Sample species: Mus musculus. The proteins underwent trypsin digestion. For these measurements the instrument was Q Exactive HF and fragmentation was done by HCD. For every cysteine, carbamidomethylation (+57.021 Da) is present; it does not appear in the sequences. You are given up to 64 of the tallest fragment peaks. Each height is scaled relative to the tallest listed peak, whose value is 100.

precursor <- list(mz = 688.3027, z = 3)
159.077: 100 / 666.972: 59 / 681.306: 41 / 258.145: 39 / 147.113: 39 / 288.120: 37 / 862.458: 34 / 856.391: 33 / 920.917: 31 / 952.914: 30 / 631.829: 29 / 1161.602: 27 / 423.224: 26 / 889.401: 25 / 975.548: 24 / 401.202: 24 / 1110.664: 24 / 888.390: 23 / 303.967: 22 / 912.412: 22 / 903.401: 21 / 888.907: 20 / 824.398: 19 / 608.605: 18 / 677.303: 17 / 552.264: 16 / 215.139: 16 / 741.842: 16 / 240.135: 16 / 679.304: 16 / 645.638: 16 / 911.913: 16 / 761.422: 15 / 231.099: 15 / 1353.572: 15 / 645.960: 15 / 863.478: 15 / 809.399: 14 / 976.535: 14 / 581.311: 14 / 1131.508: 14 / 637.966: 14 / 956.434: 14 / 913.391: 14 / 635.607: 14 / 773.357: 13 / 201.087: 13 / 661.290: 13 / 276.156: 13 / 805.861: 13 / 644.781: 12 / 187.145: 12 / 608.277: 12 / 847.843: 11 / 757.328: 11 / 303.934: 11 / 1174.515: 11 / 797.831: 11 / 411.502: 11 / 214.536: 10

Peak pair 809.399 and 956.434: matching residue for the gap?
The interval measures 147.035 and matches methionine (M) with oxidation, residue mass 147.035.

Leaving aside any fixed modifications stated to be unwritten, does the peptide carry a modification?
Yes, modified as follows: oxidation on M8 and oxidation on M11.

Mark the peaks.
147.113 -> y1 +K, 276.156 -> y2 +E, 423.224 -> y3 +F, 552.264 -> y4 +E, 681.306 -> y5 +E, 809.399 -> y6 +K, 956.434 -> y7 +M[Oxidation], 644.781 -> y10^2+ +M[Oxidation]AN, 773.357 -> y12^2+ +KE, 888.390 -> y14^2+ +TE, 952.914 -> y15^2+ +E, 159.077 -> b2 +SA, 288.120 -> b3 +E, 258.145 -> y2-18, 856.391 -> y14-64^2+, 920.917 -> y15-64^2+, 757.328 -> b7-18, 666.972 -> prec-64^3+

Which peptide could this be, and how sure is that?
SAETEKEM[Oxidation]ANM[Oxidation]KEEFEK
Chance of being right: 0.99
Runners-up: none

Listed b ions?
b2 and b3.

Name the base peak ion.
The peak at m/z 159.077 belongs to b2, i.e. the first 2 residues (SA), charge 1+.

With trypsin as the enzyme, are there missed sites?
Total missed: 2 (after K6 and K12).